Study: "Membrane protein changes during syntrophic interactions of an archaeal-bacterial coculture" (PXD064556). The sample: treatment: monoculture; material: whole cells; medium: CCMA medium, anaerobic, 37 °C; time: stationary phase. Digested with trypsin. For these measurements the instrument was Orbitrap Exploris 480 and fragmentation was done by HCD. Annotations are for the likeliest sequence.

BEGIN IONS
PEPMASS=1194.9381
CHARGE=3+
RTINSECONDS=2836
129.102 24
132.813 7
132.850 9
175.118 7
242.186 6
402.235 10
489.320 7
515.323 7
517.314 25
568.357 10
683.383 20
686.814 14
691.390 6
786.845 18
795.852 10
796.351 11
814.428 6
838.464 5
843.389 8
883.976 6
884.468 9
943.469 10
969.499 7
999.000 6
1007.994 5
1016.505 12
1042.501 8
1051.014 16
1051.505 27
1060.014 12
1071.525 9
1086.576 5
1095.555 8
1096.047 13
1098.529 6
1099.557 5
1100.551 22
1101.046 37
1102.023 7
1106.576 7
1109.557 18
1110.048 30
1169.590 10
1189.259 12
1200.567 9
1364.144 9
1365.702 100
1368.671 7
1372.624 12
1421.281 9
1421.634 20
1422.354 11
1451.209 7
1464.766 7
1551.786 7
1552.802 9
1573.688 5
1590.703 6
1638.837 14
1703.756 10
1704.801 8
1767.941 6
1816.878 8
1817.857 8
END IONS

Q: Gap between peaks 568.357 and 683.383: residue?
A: The gap equals 115.026 and corresponds to aspartate (D), which has a residue mass of 115.027.

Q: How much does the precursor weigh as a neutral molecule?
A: Subtract 1.00728 from the m/z and multiply the result by 3: 3581.792 Da.

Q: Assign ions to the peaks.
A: 175.118 -> y1, 691.390 -> y7, 838.464 -> y8, 969.499 -> y9, 1098.529 -> y10, 1169.590 -> y11, 1365.702 -> y13, 1464.766 -> y14, 1551.786 -> y15, 1638.837 -> y16, 883.976 -> y17^2, 568.357 -> b5, 683.383 -> b6, 814.428 -> b7, 943.469 -> b8, 1071.525 -> b9, 1200.567 -> b10, 1372.624 -> b12, 686.814 -> b12^2, 1590.703 -> b14, 795.852 -> b14^2, 1703.756 -> b15, 1816.878 -> b16, 1016.505 -> b18^2, 1060.014 -> b19^2, 1109.557 -> b20^2, 1573.688 -> b14-NH3, 786.845 -> b14-H2O^2, 843.389 -> b15-H2O^2, 1007.994 -> b18-NH3^2, 1051.014 -> b19-H2O^2, 1051.505 -> b19-NH3^2, 1100.551 -> b20-H2O^2, 1101.046 -> b20-NH3^2, 1364.144 -> b25-H2O^2, 1189.259 -> precursor-NH3^3, 242.186 -> int(IK), 402.235 -> int(KSSV), 796.351 -> b14^2 isotope, 1552.802 -> y15 isotope

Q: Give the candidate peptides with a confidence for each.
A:
1) RGQILDMEQEGDMSIIKSSVPVAEMFGFAGAIR - 0.99

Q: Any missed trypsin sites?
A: After R1 and K17; 2 in total.